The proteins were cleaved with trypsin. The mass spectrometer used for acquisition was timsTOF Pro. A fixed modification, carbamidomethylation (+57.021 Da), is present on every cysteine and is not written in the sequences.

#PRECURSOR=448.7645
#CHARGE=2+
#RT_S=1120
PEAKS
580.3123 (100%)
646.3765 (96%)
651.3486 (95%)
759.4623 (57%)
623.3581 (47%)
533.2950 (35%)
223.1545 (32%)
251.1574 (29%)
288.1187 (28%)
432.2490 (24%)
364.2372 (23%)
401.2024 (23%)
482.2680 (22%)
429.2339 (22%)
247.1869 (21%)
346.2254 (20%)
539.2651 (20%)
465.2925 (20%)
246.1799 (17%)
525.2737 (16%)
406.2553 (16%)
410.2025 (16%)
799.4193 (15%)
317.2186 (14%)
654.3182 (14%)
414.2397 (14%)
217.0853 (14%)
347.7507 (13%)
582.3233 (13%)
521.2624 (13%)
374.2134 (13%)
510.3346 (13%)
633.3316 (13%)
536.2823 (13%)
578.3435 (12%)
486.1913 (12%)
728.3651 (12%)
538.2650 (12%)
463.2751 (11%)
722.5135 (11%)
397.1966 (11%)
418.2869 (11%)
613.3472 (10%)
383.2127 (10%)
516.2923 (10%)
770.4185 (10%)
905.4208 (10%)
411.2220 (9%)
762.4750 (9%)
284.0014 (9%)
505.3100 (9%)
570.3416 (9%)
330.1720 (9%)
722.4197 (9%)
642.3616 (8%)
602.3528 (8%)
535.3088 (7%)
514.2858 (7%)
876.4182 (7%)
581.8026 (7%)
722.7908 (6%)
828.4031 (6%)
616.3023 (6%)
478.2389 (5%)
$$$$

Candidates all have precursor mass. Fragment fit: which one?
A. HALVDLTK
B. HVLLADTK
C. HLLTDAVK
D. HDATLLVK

Choose C, HLLTDAVK. Ion types: b and y; matched: 2 for A, 1 for B, 9 for C and 4 for D.

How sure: firm
Assignments: a2 at 223.1545, y2 at 246.1799, internal TDA at 288.1187, y3 at 317.2186, b3-H2O at 346.2254, b3 at 364.2372, internal LTDA at 401.2024, y4-H2O at 414.2397, y4 at 432.2490, y5 at 533.2950, b5 at 580.3123, a6 at 623.3581, b6-H2O at 633.3316, y6 at 646.3765, b6 at 651.3486, y7 at 759.4623